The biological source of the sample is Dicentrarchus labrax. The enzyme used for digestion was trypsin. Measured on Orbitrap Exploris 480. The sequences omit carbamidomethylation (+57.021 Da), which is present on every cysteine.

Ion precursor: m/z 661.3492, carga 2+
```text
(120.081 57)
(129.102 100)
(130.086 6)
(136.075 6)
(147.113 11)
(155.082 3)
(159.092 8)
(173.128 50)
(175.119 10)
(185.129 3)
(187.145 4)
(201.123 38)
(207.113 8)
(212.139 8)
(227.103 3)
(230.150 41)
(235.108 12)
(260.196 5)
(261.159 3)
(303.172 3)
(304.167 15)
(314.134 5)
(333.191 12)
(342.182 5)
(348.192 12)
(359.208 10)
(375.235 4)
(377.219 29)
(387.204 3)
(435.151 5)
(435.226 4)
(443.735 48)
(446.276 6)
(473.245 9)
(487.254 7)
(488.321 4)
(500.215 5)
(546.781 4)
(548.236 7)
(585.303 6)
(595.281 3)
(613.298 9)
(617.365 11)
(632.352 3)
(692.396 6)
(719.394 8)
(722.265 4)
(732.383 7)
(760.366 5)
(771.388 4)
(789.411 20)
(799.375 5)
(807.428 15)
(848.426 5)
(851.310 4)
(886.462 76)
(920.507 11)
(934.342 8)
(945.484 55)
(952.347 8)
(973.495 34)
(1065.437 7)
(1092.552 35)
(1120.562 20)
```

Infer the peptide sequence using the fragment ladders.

Precursor (2+) at m/z 661.3492: neutral mass 1320.684 Da.

Take water plus a proton (19.018) as the start and read the y series from the C-terminus:
y1 147.113: +128.095 = K
y2 333.191: +186.078 = W
y3 446.276: +113.085 = L/I
y4 632.352: +186.076 = W
y5 719.394: +87.042 = S
y6 848.426: +129.032 = E
y7 945.484: +97.058 = P
y8 1092.552: +147.068 = F
End of the y ladder to MH+: 229.14 = a gap (could be K + T, in either order)

Beginning at a proton (1.007), read the b ions from the N-terminus:
b2 230.150: +229.143 = a gap (could be K + T, in either order)
b3 377.219: +147.069 = F

These steps get as far as [229.143]FPESWLWK, leaving the gaps open. I and L are not distinguished.

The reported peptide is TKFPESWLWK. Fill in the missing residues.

The gap of 229.143 is TK, calculated 229.143.
The peptide's calculated mass is 1320.687 Da.

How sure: confident, 99%
Fragment matches:
| m/z | ion |
|---|---|
| 147.113 | y1 |
| 333.191 | y2 |
| 446.276 | y3 |
| 632.352 | y4 |
| 719.394 | y5 |
| 848.426 | y6 |
| 945.484 | y7 |
| 473.245 | y7++ |
| 1092.552 | y8 |
| 546.781 | y8++ |
| 230.150 | b2 |
| 377.219 | b3 |
| 129.102 | y1-H2O |
| 130.086 | y1-NH3 |
| 212.139 | b2-H2O |
| 359.208 | b3-H2O |
| 585.303 | b5-H2O |
| 314.134 | internal PES |
| 387.204 | internal SWL |
| 500.215 | internal PESW |
| 613.298 | internal PESWL |
| 799.375 | internal PESWLW |
| 120.081 | imm(F) |
| 159.092 | imm(W) |
Further peaks fit a co-eluting peptide: SLFSPGDEITVR (2+), giving y1 175.119, b2 201.123, b3 348.192, y3 375.235, b4 435.226, y4 488.321, y5 617.365, y7 789.411, y8 886.462, y9 973.495, y10 1120.562